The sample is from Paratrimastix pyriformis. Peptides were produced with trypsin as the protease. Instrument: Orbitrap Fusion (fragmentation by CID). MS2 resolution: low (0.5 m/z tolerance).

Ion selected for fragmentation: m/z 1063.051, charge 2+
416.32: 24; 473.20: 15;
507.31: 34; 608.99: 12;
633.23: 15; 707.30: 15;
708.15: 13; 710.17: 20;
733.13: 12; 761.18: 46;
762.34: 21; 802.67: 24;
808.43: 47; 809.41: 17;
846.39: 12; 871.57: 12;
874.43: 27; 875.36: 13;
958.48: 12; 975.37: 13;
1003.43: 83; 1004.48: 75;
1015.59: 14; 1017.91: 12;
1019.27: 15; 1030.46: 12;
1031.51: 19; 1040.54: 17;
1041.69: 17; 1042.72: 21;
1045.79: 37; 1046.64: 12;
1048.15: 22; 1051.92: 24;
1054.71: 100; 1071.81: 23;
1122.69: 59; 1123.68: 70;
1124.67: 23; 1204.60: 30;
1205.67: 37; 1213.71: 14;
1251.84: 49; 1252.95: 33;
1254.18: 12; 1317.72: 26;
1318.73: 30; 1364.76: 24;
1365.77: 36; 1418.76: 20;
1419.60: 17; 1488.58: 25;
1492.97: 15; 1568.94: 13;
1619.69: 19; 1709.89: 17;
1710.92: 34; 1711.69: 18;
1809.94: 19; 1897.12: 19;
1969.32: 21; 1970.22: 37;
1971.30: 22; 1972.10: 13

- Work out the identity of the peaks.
  507.31 [y4], 707.30 [y6 +SL], 808.43 [y7 +T], 1122.69 [y10 +SNI], 1251.84 [y11 +E], 1364.76 [y12 +L], 1709.89 [y15 +GC(+57.02)Q], 416.32 [b2 +(+229.16)-SV], 473.20 [b3 +G], 633.23 [b4 +C(+57.02)], 874.43 [b6 +QL], 1003.43 [b7 +E], 1204.60 [b9 +SN], 1317.72 [b10 +I], 1418.76 [b11 +T], 809.41 [y7 iso1], 875.36 [b6 iso1], 1252.95 [y11 iso1], 1419.60 [b11 iso1]

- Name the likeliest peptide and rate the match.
  (+229.16)-SVGC(+57.02)QLESNITSLGQFR [near certain]

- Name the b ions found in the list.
  b2, b3, b4, b6, b7, b9, b10 and b11.

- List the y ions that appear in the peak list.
  y4, y6, y7, y10, y11, y12 and y15.